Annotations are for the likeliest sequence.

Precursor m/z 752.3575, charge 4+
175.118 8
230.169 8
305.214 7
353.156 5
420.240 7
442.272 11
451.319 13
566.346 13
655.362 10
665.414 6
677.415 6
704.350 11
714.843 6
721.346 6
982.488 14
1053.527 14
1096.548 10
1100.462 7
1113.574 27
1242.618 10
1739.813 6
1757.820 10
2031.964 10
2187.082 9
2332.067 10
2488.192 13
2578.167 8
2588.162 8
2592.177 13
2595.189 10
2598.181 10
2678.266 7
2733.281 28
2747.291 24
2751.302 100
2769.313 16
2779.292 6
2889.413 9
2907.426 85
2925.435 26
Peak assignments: 175.118 y(1) +R; 1113.574 y(12); 1242.618 y(13) +E; 714.843 y(15) 2+ +GE; 420.240 b(1) +(tmtpro)-D; 721.346 b(3) +WD; 2332.067 b(15); 1096.548 y(12)-NH3; 305.214 whole tag
Candidate: (tmtpro)-DWDK(tmtpro)ES(ph)EGEEPAGGRAEAAASR
Estimated confidence: very likely
Mods: a TMTpro tag on the N-terminus, a TMTpro tag on K4 and phosphorylation on S6
Elemental formula: C110[13C]14H195N32[15N]4O48P
Precursor mass error: -0.1 ppm
Share of listed intensity explained: 15%
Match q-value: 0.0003

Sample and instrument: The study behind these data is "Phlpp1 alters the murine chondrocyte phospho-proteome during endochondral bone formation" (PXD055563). The analysed material came from Mus musculus. Proteolytic enzyme: trypsin. Measured on Orbitrap Fusion Lumos.